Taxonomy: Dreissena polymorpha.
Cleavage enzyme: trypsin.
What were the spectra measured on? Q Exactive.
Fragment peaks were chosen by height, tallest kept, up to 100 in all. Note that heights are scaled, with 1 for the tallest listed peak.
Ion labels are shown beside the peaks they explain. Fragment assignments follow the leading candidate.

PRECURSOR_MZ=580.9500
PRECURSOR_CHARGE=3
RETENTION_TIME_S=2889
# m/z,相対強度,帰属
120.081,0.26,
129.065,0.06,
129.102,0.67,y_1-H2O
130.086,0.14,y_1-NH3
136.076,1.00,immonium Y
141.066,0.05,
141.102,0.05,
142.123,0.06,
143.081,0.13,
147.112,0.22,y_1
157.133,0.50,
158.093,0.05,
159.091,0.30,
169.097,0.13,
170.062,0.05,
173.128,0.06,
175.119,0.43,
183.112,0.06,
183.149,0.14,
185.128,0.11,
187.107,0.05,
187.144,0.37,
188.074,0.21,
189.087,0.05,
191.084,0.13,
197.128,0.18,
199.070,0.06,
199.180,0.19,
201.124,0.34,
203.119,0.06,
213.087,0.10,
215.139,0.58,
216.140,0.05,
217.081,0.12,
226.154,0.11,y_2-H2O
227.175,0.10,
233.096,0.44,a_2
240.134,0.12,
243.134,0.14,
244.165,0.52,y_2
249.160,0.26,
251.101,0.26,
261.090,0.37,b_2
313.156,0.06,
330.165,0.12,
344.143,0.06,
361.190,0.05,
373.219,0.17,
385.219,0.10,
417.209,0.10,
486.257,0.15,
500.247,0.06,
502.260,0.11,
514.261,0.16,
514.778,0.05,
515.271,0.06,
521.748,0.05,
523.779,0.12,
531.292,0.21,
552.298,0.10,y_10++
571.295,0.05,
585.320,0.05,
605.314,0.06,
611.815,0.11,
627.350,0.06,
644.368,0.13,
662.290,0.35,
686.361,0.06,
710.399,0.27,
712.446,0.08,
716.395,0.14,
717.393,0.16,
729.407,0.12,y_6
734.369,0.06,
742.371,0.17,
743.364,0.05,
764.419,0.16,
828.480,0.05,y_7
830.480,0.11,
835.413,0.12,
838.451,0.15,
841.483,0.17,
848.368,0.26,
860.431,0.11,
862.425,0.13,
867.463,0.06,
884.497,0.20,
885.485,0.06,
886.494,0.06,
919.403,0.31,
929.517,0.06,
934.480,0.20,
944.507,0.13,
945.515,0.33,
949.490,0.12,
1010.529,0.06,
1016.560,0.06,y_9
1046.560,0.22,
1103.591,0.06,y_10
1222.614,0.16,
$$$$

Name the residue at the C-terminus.
K, that is, lysine.

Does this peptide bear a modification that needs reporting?
No, nothing to report.

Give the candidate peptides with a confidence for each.
MEVDYSSTVDEKIPK
How sure: 0.99
Competing matches: none

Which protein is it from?
PCI domain-containing protein (DPMN_026575, A0A9D4LRE2), residues 13 to 27.

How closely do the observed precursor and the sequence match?
With a calculated m/z of 580.9502, the error comes to -0.3 ppm.